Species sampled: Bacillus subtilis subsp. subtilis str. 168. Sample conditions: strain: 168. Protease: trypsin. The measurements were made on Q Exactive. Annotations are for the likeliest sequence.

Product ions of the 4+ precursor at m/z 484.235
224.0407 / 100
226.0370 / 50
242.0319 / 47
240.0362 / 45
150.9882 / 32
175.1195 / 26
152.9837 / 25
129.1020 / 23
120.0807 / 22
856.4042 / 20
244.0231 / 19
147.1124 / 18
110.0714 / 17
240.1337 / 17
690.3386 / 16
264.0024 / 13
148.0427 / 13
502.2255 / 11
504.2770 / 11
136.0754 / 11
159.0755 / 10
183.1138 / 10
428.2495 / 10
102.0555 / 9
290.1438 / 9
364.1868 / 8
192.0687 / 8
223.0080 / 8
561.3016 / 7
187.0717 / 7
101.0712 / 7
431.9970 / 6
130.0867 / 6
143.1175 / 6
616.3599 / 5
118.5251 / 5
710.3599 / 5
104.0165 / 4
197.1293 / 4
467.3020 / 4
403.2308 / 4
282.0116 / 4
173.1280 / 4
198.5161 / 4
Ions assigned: 175.1195 is y1 +R, 290.1438 is y2 +D, 403.2308 is y3 +L, 504.2770 is y4 +T, 690.3386 is y6 +GE, 364.1868 is b7^2, 856.4042 is b8 +E, 502.2255 is b9^2 +M(ox), 101.0712 is imm Q, 102.0555 is imm E, 110.0714 is imm H, 120.0807 is imm F
Leading candidate: RGFGTHAEM(ox)LQGETLDR
Chance of being right: 0.99
PTMs: oxidation on M9 | Elemental formula: C80H128N26O28S | Bonds covered: 8 of 16 | Protein: Surfactin synthase subunit 3 (srfAC, Q08787) | Protein positions: 1242-1258 | Organism: Bacillus subtilis | Stretches of unproven order: R1-A7, L10-Q11, G12-E13